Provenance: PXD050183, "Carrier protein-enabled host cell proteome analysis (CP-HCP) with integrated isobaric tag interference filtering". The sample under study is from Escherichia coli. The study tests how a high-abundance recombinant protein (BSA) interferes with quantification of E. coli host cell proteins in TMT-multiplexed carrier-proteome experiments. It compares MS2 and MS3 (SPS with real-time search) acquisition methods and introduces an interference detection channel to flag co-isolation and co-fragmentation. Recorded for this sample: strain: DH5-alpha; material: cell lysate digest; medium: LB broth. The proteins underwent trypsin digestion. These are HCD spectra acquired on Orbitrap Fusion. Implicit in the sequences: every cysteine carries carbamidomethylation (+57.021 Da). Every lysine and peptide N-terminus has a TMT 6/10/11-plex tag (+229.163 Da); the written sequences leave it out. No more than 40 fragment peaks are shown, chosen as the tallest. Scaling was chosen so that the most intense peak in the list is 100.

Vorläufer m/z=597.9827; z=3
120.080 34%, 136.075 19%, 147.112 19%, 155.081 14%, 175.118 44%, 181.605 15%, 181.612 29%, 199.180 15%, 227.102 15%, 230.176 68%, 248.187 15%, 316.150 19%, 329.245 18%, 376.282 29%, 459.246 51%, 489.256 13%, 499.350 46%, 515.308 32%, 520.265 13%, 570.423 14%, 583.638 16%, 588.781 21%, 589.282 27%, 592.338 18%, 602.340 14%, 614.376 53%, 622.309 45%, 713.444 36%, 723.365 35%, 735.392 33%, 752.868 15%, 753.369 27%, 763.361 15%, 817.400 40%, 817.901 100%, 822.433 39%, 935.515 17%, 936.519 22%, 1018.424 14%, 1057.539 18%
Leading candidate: NDYLPGETAIWQR
How sure: very strong
Other contenders: none found
PTMs: only the fixed ones
Chemical formula: C78[13C]4H123N20[15N]O24
Theoretical neutral mass: 1790.9154 Da
Matched intensity: 22%
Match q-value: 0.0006
Protein: Histidine--tRNA ligase (hisS, P60908)
Location: 12-24
Measured neutral mass: 1790.926 Da
Cleavage: one end was not made by the enzyme
Labelled peaks:
459.246 b2
622.309 b3
175.118 y1
735.392 b4
136.075 imm. Y
1057.539 y9
602.340 y4
520.265 y9-H2O++
489.256 y3